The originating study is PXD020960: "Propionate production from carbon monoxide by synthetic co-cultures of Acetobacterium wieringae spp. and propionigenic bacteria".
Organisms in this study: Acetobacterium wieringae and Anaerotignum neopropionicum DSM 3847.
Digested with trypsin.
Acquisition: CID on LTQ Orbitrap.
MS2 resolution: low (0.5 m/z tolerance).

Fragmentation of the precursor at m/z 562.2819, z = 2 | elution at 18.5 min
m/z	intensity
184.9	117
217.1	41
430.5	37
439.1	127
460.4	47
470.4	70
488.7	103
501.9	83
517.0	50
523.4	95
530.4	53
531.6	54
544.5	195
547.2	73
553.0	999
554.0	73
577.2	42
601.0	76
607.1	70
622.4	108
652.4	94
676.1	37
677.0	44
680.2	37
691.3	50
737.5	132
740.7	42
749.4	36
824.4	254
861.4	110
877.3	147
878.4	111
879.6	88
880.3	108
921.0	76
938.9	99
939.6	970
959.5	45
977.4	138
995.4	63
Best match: ALDSDVNYVK
Probability correct: 90%
Competing matches: none found
PTMs: none
Monoisotopic mass: 1122.5557 Da
Precursor mass error: -5.7 ppm
Cleavages seen: 6 of 9
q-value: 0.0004
Protein: Flagellin (hag, A0A136WFM5)
Residues: 334-343
Assignments: 553.0 [p-18^2], 939.6 [y8], 824.4 [y7], 977.4 [b9], 737.5 [y6], 184.9 [b2], 861.4 [b8-17], 622.4 [y5], 523.4 [y4], 470.4 [y8^2], 959.5 [b9-18]